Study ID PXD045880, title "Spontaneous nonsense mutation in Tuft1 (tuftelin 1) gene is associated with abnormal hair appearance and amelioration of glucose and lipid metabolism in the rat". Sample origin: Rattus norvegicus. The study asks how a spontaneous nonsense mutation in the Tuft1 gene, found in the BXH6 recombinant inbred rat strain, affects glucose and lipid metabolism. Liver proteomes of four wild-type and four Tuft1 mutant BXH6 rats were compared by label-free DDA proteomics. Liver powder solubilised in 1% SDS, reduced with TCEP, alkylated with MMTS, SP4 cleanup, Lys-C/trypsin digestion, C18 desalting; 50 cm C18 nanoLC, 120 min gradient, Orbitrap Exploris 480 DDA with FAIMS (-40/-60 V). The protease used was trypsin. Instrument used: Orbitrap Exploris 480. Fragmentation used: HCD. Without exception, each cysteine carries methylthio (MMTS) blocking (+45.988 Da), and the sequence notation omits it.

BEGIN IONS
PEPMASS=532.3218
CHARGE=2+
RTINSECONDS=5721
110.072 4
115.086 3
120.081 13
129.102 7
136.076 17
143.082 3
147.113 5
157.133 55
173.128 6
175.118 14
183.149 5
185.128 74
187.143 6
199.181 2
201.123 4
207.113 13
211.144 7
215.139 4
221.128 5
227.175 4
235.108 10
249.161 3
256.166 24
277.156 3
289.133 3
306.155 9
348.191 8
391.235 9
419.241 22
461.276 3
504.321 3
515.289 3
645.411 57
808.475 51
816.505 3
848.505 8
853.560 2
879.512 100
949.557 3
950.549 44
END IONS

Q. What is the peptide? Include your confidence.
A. LAAYLLLMR (0.99)

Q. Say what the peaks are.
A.
  115.086 int. AA-CO
  136.076 Y immonium
  143.082 int. AA
  157.133 a2
  175.118 y1
  185.128 b2
  199.181 int. LL-CO
  207.113 int. AY-CO
  227.175 int. LL
  235.108 int. AY
  249.161 int. YL-CO
  256.166 b3
  277.156 int. YL
  289.133 y2-NH3
  348.191 int. AYL
  419.241 y3
  461.276 int. AYLL
  645.411 y5
  808.475 y6
  879.512 y7
  950.549 y8

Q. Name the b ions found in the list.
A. b2 and b3.